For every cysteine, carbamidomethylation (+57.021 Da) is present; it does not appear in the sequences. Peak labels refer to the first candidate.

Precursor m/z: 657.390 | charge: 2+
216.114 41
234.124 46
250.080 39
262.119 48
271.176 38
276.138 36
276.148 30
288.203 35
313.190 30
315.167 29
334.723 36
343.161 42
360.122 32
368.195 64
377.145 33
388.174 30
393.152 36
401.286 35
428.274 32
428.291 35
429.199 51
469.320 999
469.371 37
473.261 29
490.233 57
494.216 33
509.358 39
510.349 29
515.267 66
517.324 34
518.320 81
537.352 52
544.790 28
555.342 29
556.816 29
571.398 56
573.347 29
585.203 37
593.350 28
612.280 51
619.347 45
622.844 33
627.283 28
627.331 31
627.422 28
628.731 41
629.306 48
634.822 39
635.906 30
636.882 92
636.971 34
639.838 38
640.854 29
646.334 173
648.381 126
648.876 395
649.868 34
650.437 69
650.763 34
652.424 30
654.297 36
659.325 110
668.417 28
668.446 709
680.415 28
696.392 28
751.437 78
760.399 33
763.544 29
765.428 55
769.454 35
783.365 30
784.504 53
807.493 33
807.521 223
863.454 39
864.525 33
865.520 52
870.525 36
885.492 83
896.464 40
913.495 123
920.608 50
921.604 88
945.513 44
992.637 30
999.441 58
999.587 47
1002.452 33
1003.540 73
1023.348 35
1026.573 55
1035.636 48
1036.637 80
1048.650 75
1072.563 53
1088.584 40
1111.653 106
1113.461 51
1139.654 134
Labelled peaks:
288.203	y2+ +IR
401.286	y3+ +I
571.398	y5+ +GI
668.446	y6+ +P
334.723	y6++
469.320	y8++ +LR
262.119	b2+ +NF
377.145	b3+ +D
490.233	b4+ +L
646.334	b5+ +R
913.495	b8+ +PGI
1026.573	b9+ +I
1139.654	b10+ +I
271.176	y2-NH3+
807.521	y7-NH3+
920.608	y8-NH3+
1035.636	y9-NH3+
518.320	y9-NH3++
360.122	b3-NH3+
629.306	b5-NH3+
783.365	b7-NH3+
896.464	b8-NH3+
234.124	a2+
885.492	a8+
648.381	precursor-H2O++
648.876	precursor-NH3++
Sequence: NFDLRPGIIIR, probability 0.99
Modified residues: none
Elemental formula: C60H100N18O15
Calculated monoisotopic mass: 1312.7616 Da
Share of listed intensity explained: 54%
Termini: one end was not made by the enzyme
Residues the ladder does not order: N1-F2, G7-I8

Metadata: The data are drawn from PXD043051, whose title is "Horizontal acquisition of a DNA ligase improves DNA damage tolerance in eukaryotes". This one is from Adineta vaga. Sample conditions: material: whole animal soluble protein extract. The protease used was trypsin. Data were collected on timsTOF Pro.